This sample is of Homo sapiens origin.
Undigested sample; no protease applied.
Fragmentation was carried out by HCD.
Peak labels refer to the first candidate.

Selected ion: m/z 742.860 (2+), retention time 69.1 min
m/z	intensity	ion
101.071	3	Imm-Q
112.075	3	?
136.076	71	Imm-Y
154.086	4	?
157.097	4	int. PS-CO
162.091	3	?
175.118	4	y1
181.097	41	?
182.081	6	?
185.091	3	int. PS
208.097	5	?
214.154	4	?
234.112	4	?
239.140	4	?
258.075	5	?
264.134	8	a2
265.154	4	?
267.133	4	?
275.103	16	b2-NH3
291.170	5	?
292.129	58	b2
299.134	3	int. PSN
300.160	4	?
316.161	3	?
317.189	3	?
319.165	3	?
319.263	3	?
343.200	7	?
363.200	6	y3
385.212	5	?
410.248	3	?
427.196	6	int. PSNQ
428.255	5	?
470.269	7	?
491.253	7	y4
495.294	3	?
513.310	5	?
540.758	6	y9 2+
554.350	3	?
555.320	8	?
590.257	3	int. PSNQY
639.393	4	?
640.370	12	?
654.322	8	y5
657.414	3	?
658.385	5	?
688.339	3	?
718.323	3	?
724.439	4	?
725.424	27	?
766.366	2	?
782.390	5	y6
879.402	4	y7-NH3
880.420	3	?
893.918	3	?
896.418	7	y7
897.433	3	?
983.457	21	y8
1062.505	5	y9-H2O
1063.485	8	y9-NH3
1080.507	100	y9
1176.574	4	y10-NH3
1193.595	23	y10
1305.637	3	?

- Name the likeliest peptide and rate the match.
  YQLPSNQYQSTR
Confidence: very strong

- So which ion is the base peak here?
  That's y9 at m/z 1080.507, in other words the last 9 residues (PSNQYQSTR), charge 1+.

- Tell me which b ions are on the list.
  b2.

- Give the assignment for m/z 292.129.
  Identity of m/z 292.129: b2 - the first 2 residues (YQ), charge 1+.

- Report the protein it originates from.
  Neutrophil collagenase (MMP8, P22894), residues 41 to 52.